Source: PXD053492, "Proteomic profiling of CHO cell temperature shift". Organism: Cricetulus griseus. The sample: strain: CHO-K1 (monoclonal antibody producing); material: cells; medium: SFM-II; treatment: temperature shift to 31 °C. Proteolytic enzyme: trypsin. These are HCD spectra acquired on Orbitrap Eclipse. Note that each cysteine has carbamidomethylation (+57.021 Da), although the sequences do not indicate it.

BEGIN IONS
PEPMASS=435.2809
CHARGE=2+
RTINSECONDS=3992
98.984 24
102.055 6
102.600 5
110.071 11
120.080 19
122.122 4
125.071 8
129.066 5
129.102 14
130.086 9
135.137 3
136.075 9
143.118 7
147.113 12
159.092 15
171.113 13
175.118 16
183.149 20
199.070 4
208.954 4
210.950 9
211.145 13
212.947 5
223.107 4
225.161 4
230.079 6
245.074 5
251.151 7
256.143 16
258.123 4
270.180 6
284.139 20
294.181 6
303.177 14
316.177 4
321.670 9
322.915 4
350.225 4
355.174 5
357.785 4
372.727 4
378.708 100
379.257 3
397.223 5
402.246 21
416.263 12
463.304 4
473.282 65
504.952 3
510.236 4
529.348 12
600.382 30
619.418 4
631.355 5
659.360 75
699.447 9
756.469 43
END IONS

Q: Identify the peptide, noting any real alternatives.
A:
  IGVAILQR - 0.99

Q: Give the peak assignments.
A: 175.118 is y1, 303.177 is y2, 416.263 is y3, 529.348 is y4, 600.382 is y5, 699.447 is y6, 350.225 is y6^2, 756.469 is y7, 171.113 is b2, 270.180 is b3, 143.118 is a2
Looks chimeric with: LPWAVAGR, 2+, precursor 435.25. Ions: 211.145 is b2, 397.223 is b3, 402.246 is y4, 473.282 is y5, 659.360 is y6